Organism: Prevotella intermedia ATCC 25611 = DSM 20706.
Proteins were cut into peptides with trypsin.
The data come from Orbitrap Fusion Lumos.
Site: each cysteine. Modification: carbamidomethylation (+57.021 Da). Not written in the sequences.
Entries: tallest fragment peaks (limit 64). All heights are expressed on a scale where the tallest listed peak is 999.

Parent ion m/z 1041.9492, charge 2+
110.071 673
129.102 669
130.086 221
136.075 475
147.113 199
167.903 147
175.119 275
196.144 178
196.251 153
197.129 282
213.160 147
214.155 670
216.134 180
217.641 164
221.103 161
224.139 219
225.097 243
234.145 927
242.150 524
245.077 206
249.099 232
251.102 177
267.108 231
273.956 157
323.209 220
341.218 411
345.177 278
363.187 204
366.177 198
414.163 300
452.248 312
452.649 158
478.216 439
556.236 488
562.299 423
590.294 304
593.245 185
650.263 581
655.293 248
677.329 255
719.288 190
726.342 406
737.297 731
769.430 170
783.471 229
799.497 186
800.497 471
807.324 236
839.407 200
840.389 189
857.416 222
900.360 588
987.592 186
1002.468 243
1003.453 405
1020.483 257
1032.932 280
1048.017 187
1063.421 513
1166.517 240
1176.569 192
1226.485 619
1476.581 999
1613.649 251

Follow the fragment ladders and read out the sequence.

For precursor m/z 1041.9492 and charge 2+: neutral mass 2081.884 Da.

y fragments, read from the C-terminus, starting with one water and one proton (19.018):
y1 147.113: +128.095 = K
y2 234.145: +87.032 = S
y3 363.187: +129.042 = E
y4 478.216: +115.029 = D
y5 593.245: +115.029 = D
y6 650.263: +57.018 = G
y7 737.297: +87.034 = S
y8 900.360: +163.063 = Y
y9 1063.421: +163.061 = Y
y10 1226.485: +163.064 = Y
y12 1476.581: +250.096 = a mass that would fit S + Y
y13 1613.649: +137.068 = H
Gap between the last y ion and the whole peptide (MH+): 469.24 = unidentified residues

The b ladder begins at 1.007 (a proton) and is read from the N-terminus:
b2 242.150: +241.143 = a mass that would fit L/I + Q
b3 341.218: +99.068 = V
b ion 857.416: +516.198 = unidentified residues
b ion 1020.483: +163.067 = Y

Across the two ladders, b 341.218 to the complement of y 1613.649: 129.03 = E

Together the steps give {241.143}VEH{250.096}YYYSGDDESK, with each open stretch written as its mass.

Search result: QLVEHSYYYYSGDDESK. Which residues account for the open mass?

- QL: calculated 241.143, observed 241.143
- SY: calculated 250.095, observed 250.096
Peptide mass: 2081.885 Da (calculated).

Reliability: near certain, 99%
Assignments: 110.071 is Imm-H, 129.102 is y1-18, 130.086 is y1-17, 136.075 is Imm-Y, 147.113 is y1, 213.160 is internal LV, 214.155 is a2, 216.134 is y2-18, 224.139 is b2-18, 225.097 is internal HS, 234.145 is y2, 242.150 is b2, 245.077 is internal DE, 249.099 is internal EH-18, 251.102 is internal SY, 267.108 is internal EH, 323.209 is b3-18, 341.218 is b3, 345.177 is y3-18, 363.187 is y3, 366.177 is internal VEH, 414.163 is internal SYY, 452.248 is b4-18, 478.216 is y4, 590.294 is b5-17, 593.245 is y5, 650.263 is y6, 677.329 is b6-17, 719.288 is y7-18, 737.297 is y7, 807.324 is y13^2+, 839.407 is b7-18, 840.389 is b7-17, 857.416 is b7, 900.360 is y8, 1002.468 is b8-18, 1003.453 is b8-17, 1020.483 is b8, 1063.421 is y9, 1166.517 is b9-17, 1226.485 is y10, 1476.581 is y12, 1613.649 is y13